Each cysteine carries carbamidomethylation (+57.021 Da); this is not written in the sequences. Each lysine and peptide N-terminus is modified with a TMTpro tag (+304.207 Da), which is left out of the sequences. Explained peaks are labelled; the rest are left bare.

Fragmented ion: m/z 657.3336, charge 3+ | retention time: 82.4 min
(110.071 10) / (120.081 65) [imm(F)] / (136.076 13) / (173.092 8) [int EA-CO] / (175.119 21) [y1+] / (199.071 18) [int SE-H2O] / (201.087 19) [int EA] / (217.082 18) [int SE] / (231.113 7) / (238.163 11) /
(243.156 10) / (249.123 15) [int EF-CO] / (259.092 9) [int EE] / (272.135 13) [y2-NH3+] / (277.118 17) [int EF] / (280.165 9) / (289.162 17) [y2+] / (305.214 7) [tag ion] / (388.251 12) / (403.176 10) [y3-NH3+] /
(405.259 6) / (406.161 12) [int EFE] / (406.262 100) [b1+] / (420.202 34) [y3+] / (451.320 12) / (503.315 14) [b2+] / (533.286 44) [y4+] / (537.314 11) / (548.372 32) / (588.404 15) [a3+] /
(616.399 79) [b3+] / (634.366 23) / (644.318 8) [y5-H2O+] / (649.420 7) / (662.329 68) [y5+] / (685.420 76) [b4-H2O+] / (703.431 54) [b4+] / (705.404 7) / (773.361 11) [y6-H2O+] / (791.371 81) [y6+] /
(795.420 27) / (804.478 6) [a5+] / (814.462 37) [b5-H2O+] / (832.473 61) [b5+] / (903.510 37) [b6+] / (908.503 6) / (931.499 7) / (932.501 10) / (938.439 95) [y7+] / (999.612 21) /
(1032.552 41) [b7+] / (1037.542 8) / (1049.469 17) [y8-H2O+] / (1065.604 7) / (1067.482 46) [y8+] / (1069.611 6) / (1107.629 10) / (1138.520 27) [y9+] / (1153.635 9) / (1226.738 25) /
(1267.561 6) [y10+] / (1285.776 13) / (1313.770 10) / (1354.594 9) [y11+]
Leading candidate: TPLSEAEFEEIMNR
How sure: 99%
Competing matches: none
Precursor error: +0.1 ppm
Matched intensity: 79%
Bonds covered: 13 of 13
From protein: Cleavage and polyadenylation specificity factor subunit 6 (Cpsf6, A6IGS9)
Location: 444-457
Species: Rattus norvegicus
Order taken from the database: none

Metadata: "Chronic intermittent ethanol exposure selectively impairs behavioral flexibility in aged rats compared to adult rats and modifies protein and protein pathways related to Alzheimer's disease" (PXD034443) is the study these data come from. Species sampled: Rattus norvegicus. Sample details: material: hippocampus; time: aged (70 weeks old at start); tmt mix: ethanol gavage and water gavage rats; fraction: 16. The proteins underwent trypsin digestion. These spectra were measured on Q Exactive HF.